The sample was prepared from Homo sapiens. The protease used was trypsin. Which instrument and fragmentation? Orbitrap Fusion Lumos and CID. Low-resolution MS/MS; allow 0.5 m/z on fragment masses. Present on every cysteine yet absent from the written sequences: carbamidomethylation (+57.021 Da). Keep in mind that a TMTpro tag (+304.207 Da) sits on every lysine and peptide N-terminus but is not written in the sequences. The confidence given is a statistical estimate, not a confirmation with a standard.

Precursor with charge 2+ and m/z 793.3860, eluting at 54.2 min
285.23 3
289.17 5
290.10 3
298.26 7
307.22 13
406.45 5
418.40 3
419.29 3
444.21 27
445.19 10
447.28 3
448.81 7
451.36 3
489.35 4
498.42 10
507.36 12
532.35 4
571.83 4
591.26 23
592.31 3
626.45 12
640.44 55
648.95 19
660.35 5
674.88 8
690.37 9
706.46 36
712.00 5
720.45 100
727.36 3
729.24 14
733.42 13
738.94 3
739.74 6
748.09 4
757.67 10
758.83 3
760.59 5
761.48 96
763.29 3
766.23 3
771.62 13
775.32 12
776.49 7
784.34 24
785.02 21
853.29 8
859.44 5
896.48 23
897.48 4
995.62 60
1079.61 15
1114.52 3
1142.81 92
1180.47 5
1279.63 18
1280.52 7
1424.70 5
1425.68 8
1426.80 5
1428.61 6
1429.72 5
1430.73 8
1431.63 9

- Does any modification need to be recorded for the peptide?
  No.

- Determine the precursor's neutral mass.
  Mass (neutral) 1584.757 Da, computed as (m/z − 1.00728) × 2.

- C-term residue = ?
  Q = glutamine.

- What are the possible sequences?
  TTPEYVFHCQ
Confidence in the match: 0.99

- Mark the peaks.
  720.45 b9^2; 1142.81 b7; 995.62 b6; 640.44 b8^2; 444.21 y3; 784.34 p-H2O^2; 591.26 y4; 896.48 b5; 1279.63 b8; 1079.61 y8; 307.22 y2; 733.42 b4; 507.36 b2; 445.19 y3 iso1; 690.37 y5; 853.29 y6; 1280.52 b8 iso1; 406.45 b1; 289.17 y2-H2O; 1180.47 y9; 897.48 b5 iso1; 489.35 b2-H2O; 592.31 y4 iso1

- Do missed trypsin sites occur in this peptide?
  Zero.

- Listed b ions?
  b1, b2, b4, b5, b6, b7, b8 and b9.

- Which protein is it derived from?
  Cytoplasmic dynein 1 intermediate chain 2 (DYNC1I2, Q13409), residues 323 to 332 (not unique: other genes encoding it, 1).